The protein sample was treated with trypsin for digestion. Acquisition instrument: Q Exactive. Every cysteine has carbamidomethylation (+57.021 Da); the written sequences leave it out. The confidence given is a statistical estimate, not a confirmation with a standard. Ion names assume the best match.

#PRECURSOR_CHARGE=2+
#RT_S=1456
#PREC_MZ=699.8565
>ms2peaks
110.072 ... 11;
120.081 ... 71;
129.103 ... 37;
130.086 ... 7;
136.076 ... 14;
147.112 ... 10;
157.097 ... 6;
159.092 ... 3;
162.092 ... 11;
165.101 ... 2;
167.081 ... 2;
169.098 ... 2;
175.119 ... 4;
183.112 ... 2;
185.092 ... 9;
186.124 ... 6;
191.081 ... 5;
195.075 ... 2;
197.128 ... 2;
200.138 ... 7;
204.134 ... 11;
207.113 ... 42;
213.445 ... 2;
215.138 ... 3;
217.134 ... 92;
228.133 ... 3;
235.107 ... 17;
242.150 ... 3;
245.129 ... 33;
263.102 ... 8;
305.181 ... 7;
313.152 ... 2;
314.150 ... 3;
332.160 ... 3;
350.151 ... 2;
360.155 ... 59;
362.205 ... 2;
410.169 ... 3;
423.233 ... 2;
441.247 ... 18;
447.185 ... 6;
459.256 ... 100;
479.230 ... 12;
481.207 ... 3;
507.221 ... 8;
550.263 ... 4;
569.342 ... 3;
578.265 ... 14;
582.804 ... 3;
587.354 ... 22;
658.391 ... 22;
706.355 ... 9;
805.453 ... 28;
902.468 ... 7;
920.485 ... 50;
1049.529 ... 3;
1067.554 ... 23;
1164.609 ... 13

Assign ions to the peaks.
mz,ion
147.112,y1 +K
204.134,y2 +G
305.181,y3 +T
362.205,y4 +G
459.256,y5 +P
587.354,y6 +K
658.391,y7 +A
805.453,y8 +F
920.485,y9 +D
1067.554,y10 +F
1164.609,y11 +P
582.804,y11^2
235.107,b2 +FS
332.160,b3 +P
479.230,b4 +F
129.103,y1-18
130.086,y1-17
186.124,y2-18
441.247,y5-18
569.342,y6-18
902.468,y9-18
1049.529,y10-18
314.150,b3-18
207.113,a2
157.097,internal-SP-28
167.081,internal-SP-18
185.092,internal-SP
200.138,internal-AK
217.134,internal-PF-28
245.129,internal-PF
263.102,internal-FD
313.152,internal-PGTG
360.155,internal-PFD
410.169,internal-FDF
447.185,internal-SPFD
481.207,internal-FDFA
507.221,internal-PFDF
578.265,internal-PFDFA
706.355,internal-PFDFAK
120.081,immonium F

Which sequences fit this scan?
FSPFDFAKPGTGK
Match probability: 0.99